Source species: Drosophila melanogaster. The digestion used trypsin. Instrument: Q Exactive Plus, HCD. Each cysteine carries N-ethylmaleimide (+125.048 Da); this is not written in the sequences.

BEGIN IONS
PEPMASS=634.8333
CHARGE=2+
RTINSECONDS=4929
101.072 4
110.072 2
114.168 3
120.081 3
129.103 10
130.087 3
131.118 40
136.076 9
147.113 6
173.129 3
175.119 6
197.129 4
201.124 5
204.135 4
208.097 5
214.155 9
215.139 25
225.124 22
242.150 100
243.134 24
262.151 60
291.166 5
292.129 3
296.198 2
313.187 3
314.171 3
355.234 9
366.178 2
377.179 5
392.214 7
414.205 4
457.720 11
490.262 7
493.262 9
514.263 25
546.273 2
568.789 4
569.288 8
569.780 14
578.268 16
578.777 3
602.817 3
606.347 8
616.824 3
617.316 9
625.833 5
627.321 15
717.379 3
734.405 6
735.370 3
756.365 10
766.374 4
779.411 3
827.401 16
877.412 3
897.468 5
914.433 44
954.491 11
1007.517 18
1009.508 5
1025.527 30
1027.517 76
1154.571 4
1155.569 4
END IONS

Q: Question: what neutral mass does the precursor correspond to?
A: 1267.652 Da, found by subtracting 1.00728 from the m/z and multiplying the difference by 2.

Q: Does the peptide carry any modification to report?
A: Negative.

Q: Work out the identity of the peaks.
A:
  101.072 immonium Q
  110.072 immonium H
  173.129 internal LS-CO
  175.119 y1
  201.124 internal LS
  214.155 a2
  225.124 b2-NH3
  242.150 b2
  262.151 y2
  355.234 b3
  366.178 internal HLD
  377.179 y3
  414.205 y7^2
  457.720 y8^2
  490.262 y4
  514.263 y9^2
  569.288 y10-H2O^2
  569.780 y10-NH3^2
  625.833 precursor-H2O^2
  627.321 y5
  756.365 y6
  779.411 b7
  827.401 y7
  914.433 y8
  1007.517 b9
  1009.508 y9-H2O
  1027.517 y9
  1155.569 y10

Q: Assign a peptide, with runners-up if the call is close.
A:
#1 LQLSAEHLDSR	99%